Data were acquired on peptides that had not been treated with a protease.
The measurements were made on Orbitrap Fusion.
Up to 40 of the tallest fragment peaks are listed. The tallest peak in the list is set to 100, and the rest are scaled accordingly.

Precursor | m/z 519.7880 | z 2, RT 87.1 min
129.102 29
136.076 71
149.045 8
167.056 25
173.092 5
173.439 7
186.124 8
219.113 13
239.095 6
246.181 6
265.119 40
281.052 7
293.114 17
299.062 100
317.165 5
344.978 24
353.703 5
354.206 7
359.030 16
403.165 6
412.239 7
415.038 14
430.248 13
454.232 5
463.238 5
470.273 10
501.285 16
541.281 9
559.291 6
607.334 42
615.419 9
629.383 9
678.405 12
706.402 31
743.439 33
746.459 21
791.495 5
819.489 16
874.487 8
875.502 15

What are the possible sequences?
YEMGKIAKV (very strong, 99%)

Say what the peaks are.
136.076 [imm Y]; 265.119 [a(2)]; 746.459 [y(7)]; 293.114 [b(2)]; 875.502 [y(8)]; 430.248 [int MGKI]; 615.419 [y(6)]; 246.181 [y(2)]; 317.165 [int MGK]

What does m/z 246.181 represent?
It is y(2) at m/z 246.181: the last 2 residues (KV), charge 1+.

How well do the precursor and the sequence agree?
Since the calculated m/z is 519.7863, the error works out to +3.4 ppm.

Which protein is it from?
Serine/threonine-protein phosphatase 2A regulatory subunit B'' subunit alpha (PPP2R3A, Q06190), residues 747 to 755.